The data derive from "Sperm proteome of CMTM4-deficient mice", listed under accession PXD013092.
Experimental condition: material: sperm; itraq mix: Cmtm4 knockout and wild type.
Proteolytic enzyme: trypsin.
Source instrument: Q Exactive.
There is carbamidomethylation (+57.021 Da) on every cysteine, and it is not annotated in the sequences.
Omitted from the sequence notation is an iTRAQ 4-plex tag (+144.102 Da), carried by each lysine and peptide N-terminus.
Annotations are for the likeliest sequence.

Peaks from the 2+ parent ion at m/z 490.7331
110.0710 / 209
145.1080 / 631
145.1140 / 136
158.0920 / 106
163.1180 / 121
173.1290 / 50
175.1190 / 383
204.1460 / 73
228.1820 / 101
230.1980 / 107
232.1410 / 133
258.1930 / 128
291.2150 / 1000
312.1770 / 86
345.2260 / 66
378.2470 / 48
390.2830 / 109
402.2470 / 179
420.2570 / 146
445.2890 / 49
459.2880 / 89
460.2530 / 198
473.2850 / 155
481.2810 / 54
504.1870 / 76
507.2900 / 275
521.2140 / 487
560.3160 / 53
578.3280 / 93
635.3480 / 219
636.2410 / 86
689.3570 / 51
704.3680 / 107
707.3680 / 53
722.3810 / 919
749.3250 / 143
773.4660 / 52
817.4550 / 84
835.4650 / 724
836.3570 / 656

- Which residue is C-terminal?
  Residue: arginine (R).

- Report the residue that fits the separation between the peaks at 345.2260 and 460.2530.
  The difference is 115.0270, which corresponds to aspartate (D), residue mass 115.0269.

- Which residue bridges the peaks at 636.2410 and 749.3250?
  The two peaks differ by 113.0840; this matches leucine or isoleucine (L/I), residue mass 113.0841.

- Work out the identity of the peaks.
  175.1190: y_1 +R, 521.2140: y_4 +CGE, 636.2410: y_5 +D, 749.3250: y_6 +L, 232.1410: b_1 +S, 345.2260: b_2 +L, 460.2530: b_3 +D, 158.0920: y_1-NH3, 504.1870: y_4-NH3, 204.1460: a_1, 145.1080: cleaved tag

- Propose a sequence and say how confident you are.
  SLDCGER
Probability: 95%

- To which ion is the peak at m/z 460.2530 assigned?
  The ion b_3 gives the peak at m/z 460.2530; it corresponds to the first 3 residues (SLD), charge 1+.

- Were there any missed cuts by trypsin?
  None were missed.

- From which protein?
  Izumo sperm-egg fusion protein 1 (Izumo1, Q9D9J7), residues 162 to 168.